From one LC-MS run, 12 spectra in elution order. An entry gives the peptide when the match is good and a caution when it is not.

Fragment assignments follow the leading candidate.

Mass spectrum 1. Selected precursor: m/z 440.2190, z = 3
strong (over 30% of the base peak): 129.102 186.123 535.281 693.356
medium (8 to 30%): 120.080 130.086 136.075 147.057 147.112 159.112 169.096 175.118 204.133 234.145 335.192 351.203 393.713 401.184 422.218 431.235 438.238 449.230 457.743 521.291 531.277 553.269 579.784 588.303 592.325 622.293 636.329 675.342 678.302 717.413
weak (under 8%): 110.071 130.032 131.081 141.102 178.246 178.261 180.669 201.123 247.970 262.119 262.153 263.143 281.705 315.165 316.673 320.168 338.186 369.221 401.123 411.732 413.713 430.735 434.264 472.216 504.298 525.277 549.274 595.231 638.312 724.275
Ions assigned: y1+ 147.112; y2+ 234.145; y3+ 335.192; y4+ 434.264; y5+ 521.291; y6+ 592.325; b2+ 201.123; b3+ 338.186; b6+ 553.269; y1-H2O+ 129.102; y1-NH3+ 130.086; b3-H2O+ 320.168; a6+ 525.277; imm. H 110.071
Hits: {"ISHGSAC[+71.0371]ASVTSK": "highly likely, 90%"}

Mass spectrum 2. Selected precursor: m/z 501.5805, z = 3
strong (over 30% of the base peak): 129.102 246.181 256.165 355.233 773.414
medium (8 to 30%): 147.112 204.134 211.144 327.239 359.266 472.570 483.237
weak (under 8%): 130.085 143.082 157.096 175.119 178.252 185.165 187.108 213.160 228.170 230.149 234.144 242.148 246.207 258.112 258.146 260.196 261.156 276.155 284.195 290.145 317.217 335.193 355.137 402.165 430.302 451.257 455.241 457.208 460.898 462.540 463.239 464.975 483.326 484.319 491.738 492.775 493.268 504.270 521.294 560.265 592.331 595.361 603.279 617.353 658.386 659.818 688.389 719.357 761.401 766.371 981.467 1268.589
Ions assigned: y1+ 147.112; y2+ 234.144; y3+ 335.193; y5+ 521.294; y6+ 592.331; y7+ 766.371; y10+ 981.467; y12++ 603.279; y13++ 659.818; y14+++ 472.570; b6++ 290.145; y1-H2O+ 129.102; y1-NH3+ 130.085; y5-NH3+ 504.270; b8-H2O+ 719.357; a2+ 157.096
Hits: {"SPISHGSAC[+71.0371]ASVTSK": "highly likely, 90%"}

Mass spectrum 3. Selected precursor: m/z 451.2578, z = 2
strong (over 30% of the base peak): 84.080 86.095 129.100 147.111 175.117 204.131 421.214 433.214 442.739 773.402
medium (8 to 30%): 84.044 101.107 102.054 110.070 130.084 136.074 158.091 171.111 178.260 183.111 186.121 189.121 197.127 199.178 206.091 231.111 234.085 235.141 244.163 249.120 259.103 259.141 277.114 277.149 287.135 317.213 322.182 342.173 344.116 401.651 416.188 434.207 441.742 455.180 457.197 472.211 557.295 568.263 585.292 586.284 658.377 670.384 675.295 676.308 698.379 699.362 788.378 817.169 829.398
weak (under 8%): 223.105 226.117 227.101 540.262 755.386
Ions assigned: y1+ 147.111; y2+ 204.131; y3+ 317.213; y6+ 658.377; y7+ 773.402; b4+ 472.211; b5+ 585.292; b6+ 698.379; b7+ 755.386; y1-H2O+ 129.100; y1-NH3+ 130.084; y2-H2O+ 186.121; b2-H2O+ 226.117; b2-NH3+ 227.101; b4-NH3+ 455.180; b5-NH3+ 568.263; a1+ 101.107; a5+ 557.295; precursor-NH3++ 442.739; internal NNL 342.173; internal DNN 344.116; internal DNNL 457.197; imm. K-NH3 84.080; imm. L/I 86.095
Hits: {"KDNNLLGK": "almost certain, 99%"}

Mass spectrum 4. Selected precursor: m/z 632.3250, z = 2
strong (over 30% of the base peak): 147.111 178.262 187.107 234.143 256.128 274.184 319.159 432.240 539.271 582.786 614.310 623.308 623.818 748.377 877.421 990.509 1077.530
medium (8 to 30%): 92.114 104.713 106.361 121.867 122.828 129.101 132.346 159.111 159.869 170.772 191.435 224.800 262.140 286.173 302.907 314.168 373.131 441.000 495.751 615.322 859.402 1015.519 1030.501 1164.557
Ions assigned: y1+ 147.111; y2+ 234.143; y6+ 748.377; y7+ 877.421; y8+ 990.509; y8++ 495.751; y9+ 1077.530; y9++ 539.271; y10+ 1164.557; y10++ 582.786; b2+ 187.107; b9+ 1030.501; y1-H2O+ 129.101; y7-H2O+ 859.402; b3-H2O+ 256.128; a2+ 159.111; precursor-H2O++ 623.308; precursor-NH3++ 623.818
Hits: {"VSSIEQKEESK": "almost certain, 99%"}

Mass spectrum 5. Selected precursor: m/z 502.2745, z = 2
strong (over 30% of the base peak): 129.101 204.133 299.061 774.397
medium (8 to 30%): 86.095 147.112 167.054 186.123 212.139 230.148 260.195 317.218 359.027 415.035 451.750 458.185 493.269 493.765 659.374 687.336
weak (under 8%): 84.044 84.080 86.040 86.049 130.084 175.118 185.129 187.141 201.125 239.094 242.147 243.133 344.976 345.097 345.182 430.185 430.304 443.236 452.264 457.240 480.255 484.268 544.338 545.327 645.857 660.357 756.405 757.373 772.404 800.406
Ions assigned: y1+ 147.112; y2+ 204.133; y3+ 317.218; y4+ 430.304; y5+ 545.327; y6+ 659.374; y7+ 774.397; y8++ 451.750; b2+ 230.148; b3+ 345.182; b6+ 687.336; b7+ 800.406; y1-H2O+ 129.101; y1-NH3+ 130.084; y2-H2O+ 186.123; y7-NH3+ 757.373; y8-NH3++ 443.236; b2-H2O+ 212.139; precursor-H2O++ 493.269; precursor-NH3++ 493.765; internal DNN(deam)L 458.185; imm. K-NH3 84.080; imm. L/I 86.095
Hits: {"TKDNN(deam)LLGK": "more likely than not, 75%", "TKDN(deam)NLLGK": "less likely, 20%"}

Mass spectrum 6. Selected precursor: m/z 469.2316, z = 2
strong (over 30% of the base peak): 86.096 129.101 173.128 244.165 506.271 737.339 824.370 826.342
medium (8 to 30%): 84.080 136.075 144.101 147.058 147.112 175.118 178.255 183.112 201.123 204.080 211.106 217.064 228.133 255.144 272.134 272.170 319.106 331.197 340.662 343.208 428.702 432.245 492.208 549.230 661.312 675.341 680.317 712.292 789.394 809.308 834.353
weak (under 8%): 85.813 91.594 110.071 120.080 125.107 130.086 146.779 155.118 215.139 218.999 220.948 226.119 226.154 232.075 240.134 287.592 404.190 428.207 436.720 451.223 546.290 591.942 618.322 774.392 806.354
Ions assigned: y1+ 175.118; y2+ 272.170; y3+ 343.208; y4+ 506.271; y5+ 680.317; y5++ 340.662; y6+ 737.339; y7+ 824.370; b2+ 201.123; y2-NH3+ 255.144; y7-H2O+ 806.354; b2-H2O+ 183.112; b3-H2O+ 240.134; a2+ 173.128; internal GC[+71.0371]-CO 204.080; internal GC[+71.0371] 232.075; internal SGC[+71.0371] 319.106; imm. L/I 86.096; imm. Y 136.075
Hits: {"LSGC[+71.0371]YAPR": "highly likely, 90%"}

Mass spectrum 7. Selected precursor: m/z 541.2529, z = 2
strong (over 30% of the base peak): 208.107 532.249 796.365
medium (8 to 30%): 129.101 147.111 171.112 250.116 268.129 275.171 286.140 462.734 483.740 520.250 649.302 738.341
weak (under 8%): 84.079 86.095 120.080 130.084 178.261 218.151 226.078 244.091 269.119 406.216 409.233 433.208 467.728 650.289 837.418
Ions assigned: y1+ 147.111; y2+ 218.151; y3+ 275.171; y4+ 406.216; y5+ 520.250; y6+ 649.302; y7+ 796.365; y8++ 462.734; b2+ 286.140; b3+ 433.208; y1-H2O+ 129.101; y1-NH3+ 130.084; b2-H2O+ 268.129; precursor-H2O++ 532.249; internal EN 244.091; imm. K-NH3 84.079; imm. F 120.080
Hits: {"(ac)-DKFENMGAK": "highly likely, 90%"}

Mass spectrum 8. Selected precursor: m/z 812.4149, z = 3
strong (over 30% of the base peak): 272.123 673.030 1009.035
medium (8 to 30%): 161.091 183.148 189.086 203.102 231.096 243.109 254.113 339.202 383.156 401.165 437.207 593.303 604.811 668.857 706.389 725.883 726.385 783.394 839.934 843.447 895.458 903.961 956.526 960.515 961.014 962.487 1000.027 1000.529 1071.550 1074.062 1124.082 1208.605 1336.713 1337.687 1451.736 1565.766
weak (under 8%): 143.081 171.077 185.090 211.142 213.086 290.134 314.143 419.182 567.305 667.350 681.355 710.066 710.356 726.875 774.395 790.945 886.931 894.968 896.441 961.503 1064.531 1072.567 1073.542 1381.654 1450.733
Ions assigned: y4+ 437.207; y5+ 593.303; y6+ 706.389; y7+ 843.447; y8+ 956.526; y9+ 1071.550; y10+ 1208.605; y10++ 604.811; y11+ 1336.713; y11++ 668.857; y12+ 1450.733; y12++ 725.883; y13+ 1565.766; y13++ 783.394; y14++ 839.934; y15++ 903.961; y16++ 960.515; y17++ 1009.035; y18++ 1073.542; y19++ 1124.082; b2+ 189.086; b3+ 290.134; b4+ 419.182; b17++ 1000.027; y13-H2O++ 774.395; y15-H2O++ 894.968; y15-NH3++ 895.458; y17-NH3++ 1000.529; y18-H2O++ 1064.531; b2-H2O+ 171.077; b3-H2O+ 272.123; b4-H2O+ 401.165; a2+ 161.091; internal PI-CO 183.148; internal TT 203.102; internal PI 211.142; internal TE-H2O 213.086; internal TE 231.096; internal PIQ 339.202; internal PIQLN(deam)N 681.355; y12++ M+1 726.385; y16++ M+1 961.014; y12+ M+1 1451.736
Hits: {"STTEPIQLN(deam)NKHDLHLRPGTY": "more likely than not, 65%", "STTEPIQLNN(deam)KHDLHLRPGTY": "less likely, 30%"}

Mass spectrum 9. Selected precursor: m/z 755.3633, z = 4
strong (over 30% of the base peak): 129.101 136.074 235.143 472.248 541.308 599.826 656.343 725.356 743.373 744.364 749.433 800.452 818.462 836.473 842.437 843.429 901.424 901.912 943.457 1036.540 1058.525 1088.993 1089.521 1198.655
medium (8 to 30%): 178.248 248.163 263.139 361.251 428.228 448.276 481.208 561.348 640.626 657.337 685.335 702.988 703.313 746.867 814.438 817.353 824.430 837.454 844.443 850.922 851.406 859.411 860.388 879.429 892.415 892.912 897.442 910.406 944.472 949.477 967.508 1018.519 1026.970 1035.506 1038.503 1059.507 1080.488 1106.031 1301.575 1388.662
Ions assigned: y2+ 248.163; y3+ 361.251; y4+ 448.276; y7+ 749.433; y8+ 836.473; y9+ 967.508; y10+ 1036.540; y16++ 859.411; y20++ 1088.993; y25+++ 897.442; b4+ 428.228; b5+ 541.308; b6+ 656.343; b7+ 743.373; b8+ 842.437; b9++ 472.248; b10+ 1058.525; b12+ 1301.575; b17++ 910.406; y1-H2O+ 129.101; y8-H2O+ 818.462; y10-H2O+ 1018.519; y13-H2O++ 685.335; y16-NH3++ 850.922; y20-NH3++ 1080.488; b7-H2O+ 725.356; b8-H2O+ 824.430; b17-H2O++ 901.424; b17-NH3++ 901.912; a8+ 814.438; imm. Y 136.074
Hits: {"RDGVLDSVTDQDSKDSTYS(-h2o)MSSTLSLTK": "more likely than not, 70%", "RDGVLDSVTDQDSKDSTYSMS(-h2o)STLSLTK": "less likely, 10%"}

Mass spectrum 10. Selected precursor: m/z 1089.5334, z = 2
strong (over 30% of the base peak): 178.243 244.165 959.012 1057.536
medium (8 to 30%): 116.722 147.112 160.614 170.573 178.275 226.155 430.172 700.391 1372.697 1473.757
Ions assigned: y1+ 147.112; y2+ 244.165; y7+ 700.391; y13+ 1372.697; y14+ 1473.757; b4+ 430.172; y2-H2O+ 226.155
Hits: {"M(ox)NPAFQTSHTFSIGSQALPK": "highly likely, 90%"}

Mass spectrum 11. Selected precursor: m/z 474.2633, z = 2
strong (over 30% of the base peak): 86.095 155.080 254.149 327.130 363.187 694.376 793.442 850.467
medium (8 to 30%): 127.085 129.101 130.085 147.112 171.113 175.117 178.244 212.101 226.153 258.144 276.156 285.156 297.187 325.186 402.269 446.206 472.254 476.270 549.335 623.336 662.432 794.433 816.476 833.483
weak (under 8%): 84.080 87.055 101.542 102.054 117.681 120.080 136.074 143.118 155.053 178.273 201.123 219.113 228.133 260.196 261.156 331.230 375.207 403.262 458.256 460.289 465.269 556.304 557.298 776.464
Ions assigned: y1+ 147.112; y2+ 276.156; y3+ 363.187; y4+ 476.270; y5+ 623.336; y6+ 694.376; y7+ 793.442; y8+ 850.467; b2+ 155.080; b3+ 254.149; b4+ 325.186; b5+ 472.254; y1-H2O+ 129.101; y1-NH3+ 130.085; y2-H2O+ 258.144; y4-H2O+ 458.256; a2+ 127.085; a3+ 226.153; internal VA-CO 143.118; internal VA 171.113; internal LS 201.123; internal AF 219.113; internal GVA 228.133; imm. K-NH3 84.080; imm. L/I 86.095; imm. E 102.054; imm. F 120.080
Hits: {"PGVAFLSEK": "almost certain, 99%"}

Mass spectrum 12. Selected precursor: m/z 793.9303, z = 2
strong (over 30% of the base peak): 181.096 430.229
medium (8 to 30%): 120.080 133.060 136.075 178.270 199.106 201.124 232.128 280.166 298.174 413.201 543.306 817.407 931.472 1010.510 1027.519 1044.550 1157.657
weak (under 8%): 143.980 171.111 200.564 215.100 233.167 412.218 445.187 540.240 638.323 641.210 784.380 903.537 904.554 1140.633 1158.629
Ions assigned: y1+ 133.060; y2+ 232.128; y4+ 430.229; y5+ 543.306; b7+ 817.407; b9+ 931.472; b10+ 1044.550; y2-NH3+ 215.100; y4-H2O+ 412.218; y4-NH3+ 413.201; b10-NH3+ 1027.519; a2+ 233.167; internal LG 171.111; internal PT-H2O 181.096; internal PT 199.106; internal TV 201.124; internal PTV-H2O 280.166; internal PTV 298.174; imm. F 120.080
Hits: {"FLQNSNLGGIIPTVN": "highly likely, 90%"}

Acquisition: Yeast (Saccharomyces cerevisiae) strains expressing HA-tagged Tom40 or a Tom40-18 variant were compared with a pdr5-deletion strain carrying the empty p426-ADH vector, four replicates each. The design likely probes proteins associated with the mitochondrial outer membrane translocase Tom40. Recorded for this sample: organism: Saccharomyces cerevisiae. Proteins were cut into peptides with trypsin. Acquired with HCD fragmentation.